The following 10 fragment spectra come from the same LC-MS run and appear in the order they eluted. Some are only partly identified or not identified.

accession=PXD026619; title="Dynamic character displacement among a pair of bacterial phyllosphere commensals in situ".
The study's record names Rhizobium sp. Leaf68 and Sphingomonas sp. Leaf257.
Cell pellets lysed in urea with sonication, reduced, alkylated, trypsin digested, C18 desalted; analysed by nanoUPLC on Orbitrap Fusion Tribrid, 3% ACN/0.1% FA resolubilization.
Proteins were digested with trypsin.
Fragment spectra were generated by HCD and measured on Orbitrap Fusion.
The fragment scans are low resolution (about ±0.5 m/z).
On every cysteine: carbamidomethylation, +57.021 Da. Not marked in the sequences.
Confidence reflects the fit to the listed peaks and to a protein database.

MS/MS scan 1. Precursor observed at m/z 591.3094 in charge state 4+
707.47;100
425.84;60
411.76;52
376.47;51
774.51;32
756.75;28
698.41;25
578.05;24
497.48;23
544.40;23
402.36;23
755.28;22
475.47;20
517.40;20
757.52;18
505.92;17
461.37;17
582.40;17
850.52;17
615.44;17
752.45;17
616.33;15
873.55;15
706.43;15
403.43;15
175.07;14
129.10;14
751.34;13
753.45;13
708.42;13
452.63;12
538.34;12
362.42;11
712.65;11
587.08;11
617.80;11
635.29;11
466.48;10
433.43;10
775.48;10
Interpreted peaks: y14^2 = 707.47; b7^2 = 425.84; b6^2 = 376.47; y7 = 774.51; y14-H2O^2 = 698.41; y11^2 = 578.05; y3 = 402.36; y21^3 = 755.28; b8^2 = 475.47; y4 = 517.40; y9^2 = 505.92; b7 = 850.52; y8 = 873.55; y1 = 175.07; b6 = 751.34; y16^3 or b10-H2O^2 = 538.34; y20^3 = 712.65; precursor-H2O^4 = 587.08; y12^2 = 635.29; y7+i = 775.48
Possible identities:
1. VKEHQEVVGSDGSHVGTVDKVR 99%
Matched intensity: 59%
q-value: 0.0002

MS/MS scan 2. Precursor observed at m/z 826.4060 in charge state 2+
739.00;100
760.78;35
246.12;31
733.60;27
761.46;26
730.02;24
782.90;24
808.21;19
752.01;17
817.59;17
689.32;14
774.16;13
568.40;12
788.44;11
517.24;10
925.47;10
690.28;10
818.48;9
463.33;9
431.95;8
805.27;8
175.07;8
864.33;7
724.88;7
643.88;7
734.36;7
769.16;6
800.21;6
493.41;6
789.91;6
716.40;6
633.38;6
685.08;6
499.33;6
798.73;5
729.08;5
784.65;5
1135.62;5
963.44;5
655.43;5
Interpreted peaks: y2 or a3 = 246.12; y13^2 = 733.60; precursor-H2O^2 = 817.59; y6 = 689.32; y10^2 = 568.40; y7 = 788.44; b5 = 517.24; y8 = 925.47; y8^2 = 463.33; y1 = 175.07; b8 = 864.33; y10 = 1135.62; b9 = 963.44
Possible identities:
1. ADSNEPIHVAKEDAR 99%
Matched intensity: 30%
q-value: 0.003

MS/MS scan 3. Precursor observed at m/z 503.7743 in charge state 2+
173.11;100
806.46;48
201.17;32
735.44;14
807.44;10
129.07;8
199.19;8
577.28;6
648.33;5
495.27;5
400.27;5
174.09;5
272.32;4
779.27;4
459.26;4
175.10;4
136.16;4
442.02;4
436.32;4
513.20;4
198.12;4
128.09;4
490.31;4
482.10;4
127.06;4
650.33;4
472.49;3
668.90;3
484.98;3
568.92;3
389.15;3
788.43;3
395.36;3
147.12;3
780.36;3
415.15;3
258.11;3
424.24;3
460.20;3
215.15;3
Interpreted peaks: a2 = 173.11; y8 = 806.46; b2 = 201.17; y7 = 735.44; y8+i = 807.44; y1-H2O = 129.07; y5 = 577.28; y6 = 648.33; b3 = 272.32; y4 = 490.31; y3 = 389.15; y8-H2O = 788.43; y1 = 147.12; y2-H2O = 258.11
Possible identities:
1. TVASASTLEK 99%
Matched intensity: 71%
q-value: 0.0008

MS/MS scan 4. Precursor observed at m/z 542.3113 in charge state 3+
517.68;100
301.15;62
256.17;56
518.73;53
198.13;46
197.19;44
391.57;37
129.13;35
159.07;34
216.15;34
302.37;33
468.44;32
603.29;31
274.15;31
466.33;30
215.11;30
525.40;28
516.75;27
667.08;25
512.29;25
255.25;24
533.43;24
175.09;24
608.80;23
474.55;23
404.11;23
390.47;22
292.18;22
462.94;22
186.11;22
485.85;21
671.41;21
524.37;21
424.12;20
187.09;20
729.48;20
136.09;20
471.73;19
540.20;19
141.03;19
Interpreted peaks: a3 = 256.17; y4 = 603.29; y3 = 466.33; b10^2 = 512.29; y1 = 175.09; y11^2 = 671.41; immonium Y = 136.09; a2 = 141.03
Possible identities:
1. APDKAVLLITHYQR 80%
2. anything else 20%

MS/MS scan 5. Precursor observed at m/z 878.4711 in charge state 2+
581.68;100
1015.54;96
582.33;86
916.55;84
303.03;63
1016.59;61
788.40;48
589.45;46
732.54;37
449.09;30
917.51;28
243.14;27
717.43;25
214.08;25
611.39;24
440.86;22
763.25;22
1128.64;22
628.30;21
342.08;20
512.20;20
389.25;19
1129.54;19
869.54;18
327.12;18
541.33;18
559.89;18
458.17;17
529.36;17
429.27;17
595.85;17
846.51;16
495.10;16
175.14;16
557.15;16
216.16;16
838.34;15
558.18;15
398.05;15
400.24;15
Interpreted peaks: y9 = 1015.54; y8 = 916.55; y9+i = 1016.59; y7 = 788.40; y5 = 589.45; y8+i = 917.51; y6 = 717.43; b2 = 214.08; b7-NH3 = 611.39; y10 = 1128.64; b7 = 628.30; b3 = 342.08; y3 = 389.25; y10+i = 1129.54; precursor-H2O^2 = 869.54; a5 = 458.17; a6 = 529.36; b4 = 429.27; y1 = 175.14; b6 = 557.15
Possible identities:
1. VNQSGAAIVQAQAELTR 99%
Matched intensity: 52%
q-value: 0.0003

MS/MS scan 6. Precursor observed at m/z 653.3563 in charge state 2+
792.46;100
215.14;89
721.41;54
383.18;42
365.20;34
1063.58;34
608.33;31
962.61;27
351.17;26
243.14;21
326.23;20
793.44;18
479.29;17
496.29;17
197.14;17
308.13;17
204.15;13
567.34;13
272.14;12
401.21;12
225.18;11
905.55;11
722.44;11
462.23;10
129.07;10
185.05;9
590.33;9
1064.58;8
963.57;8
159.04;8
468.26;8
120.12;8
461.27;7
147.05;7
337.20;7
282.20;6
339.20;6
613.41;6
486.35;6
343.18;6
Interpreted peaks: y7 = 792.46; a2 = 215.14; y6 = 721.41; b4-H2O = 383.18; y10 = 1063.58; y5 = 608.33; y9 = 962.61; y3 = 351.17; b2 = 243.14; b3-H2O = 326.23; y7+i = 793.44; y4 = 479.29; b5-H2O = 496.29; y2 = 204.15; b6-H2O = 567.34; b4 = 401.21; b2-H2O = 225.18; y8 = 905.55; y6+i = 722.44; y4-NH3 = 462.23; y1-H2O = 129.07; y5-H2O = 590.33; y10+i = 1064.58; y9+i = 963.57; immonium F = 120.12; y4-H2O = 461.27; y1 = 147.05; a5 = 486.35
Possible identities:
1. EITGLALEQFGK 99%
Matched intensity: 83%
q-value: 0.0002

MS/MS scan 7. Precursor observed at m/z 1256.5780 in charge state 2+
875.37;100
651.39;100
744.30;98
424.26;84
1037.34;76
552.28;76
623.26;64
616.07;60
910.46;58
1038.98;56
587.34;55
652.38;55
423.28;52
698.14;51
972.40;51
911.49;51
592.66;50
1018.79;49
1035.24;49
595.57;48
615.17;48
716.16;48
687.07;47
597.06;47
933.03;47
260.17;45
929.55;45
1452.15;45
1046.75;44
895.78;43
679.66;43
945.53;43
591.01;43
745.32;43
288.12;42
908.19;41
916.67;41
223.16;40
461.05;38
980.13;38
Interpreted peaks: b8 = 875.37; y5 = 651.39; b7 = 744.30; y4 = 552.28; y8 = 910.46; y5+i = 652.38; y3 = 423.28; b6 = 615.17; y2 = 260.17; y19^2 = 1046.75; b7+i = 745.32
Possible identities:
1. GMTMGHEMTGEVIEVGSDVEYIK 90%
Matched intensity: 33%
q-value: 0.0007

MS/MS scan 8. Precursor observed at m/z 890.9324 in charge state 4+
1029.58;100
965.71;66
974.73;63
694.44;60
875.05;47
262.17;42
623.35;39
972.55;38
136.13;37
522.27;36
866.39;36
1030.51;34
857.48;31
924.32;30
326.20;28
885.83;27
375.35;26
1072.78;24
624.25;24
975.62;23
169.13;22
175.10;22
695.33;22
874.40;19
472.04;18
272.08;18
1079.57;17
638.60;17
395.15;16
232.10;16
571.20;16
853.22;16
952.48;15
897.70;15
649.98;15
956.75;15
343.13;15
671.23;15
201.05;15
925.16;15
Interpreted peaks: y9 = 1029.58; b18-H2O^2 = 965.71; b18^2 = 974.73; y6 = 694.44; y2 = 262.17; y5 = 623.35; y8 = 972.55; immonium Y = 136.13; y4 = 522.27; y9+i = 1030.51; y7 = 857.48; b17^2 = 924.32; y3 = 375.35; b20^2 = 1072.78; y1 = 175.10; y6+i = 695.33; b16^2 = 874.40; b18^3 = 649.98; b26^3 = 956.75; b2 = 201.05
Possible identities:
1. EAPGVM(ox)LIDKREDGGYVTPVECVGDYATFISR 90%
Matched intensity: 64%
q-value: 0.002

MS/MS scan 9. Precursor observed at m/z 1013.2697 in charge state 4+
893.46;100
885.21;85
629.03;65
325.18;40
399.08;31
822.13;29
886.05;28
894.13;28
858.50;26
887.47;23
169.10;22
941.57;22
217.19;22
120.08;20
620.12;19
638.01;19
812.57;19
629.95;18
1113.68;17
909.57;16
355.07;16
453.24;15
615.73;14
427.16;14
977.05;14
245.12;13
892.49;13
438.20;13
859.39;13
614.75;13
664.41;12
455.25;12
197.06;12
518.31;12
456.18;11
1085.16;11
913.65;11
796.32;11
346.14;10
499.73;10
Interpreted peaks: y25^3 = 893.46; y16^2 = 885.21; b12-H2O^2 = 629.03; b8 = 858.50; y17^2 = 941.57; a2 = 217.19; immonium F = 120.08; b12^2 = 638.01; b4-H2O = 427.16; y18^2 = 977.05; b2 = 245.12; b8+i = 859.39; y4 = 518.31; b17^2 = 913.65; b3 = 346.14; y8^2 = 499.73
Possible identities:
1. MLTVGDKLPAFTVPVQQGTNALPAGETISDTSYEGKWK 65%
2. MLTVGDKLPAFTVPVQQGTNALPAGETLSDTSYEGKWK 25%

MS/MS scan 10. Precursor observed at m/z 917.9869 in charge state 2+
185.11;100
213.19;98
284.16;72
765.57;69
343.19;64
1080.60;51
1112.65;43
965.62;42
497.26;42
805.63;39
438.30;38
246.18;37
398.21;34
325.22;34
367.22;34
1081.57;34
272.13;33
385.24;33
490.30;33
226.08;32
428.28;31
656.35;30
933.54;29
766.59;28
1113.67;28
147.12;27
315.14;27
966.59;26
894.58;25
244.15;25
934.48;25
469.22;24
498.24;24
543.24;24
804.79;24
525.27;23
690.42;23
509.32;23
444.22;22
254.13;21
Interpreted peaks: a2 = 185.11; b2 = 213.19; b3 = 284.16; y9 = 1080.60; b5-H2O = 438.30; y2 = 246.18; b4-H2O = 367.22; y9+i = 1081.57; b4 = 385.24; y4 = 490.30; a5 = 428.28; b7 = 656.35; y8 = 933.54; y1 = 147.12; y6 = 690.42; b6-H2O = 509.32
Possible identities:
1. IVATAAEVFDQAEMIVK 99%
Matched intensity: 47%
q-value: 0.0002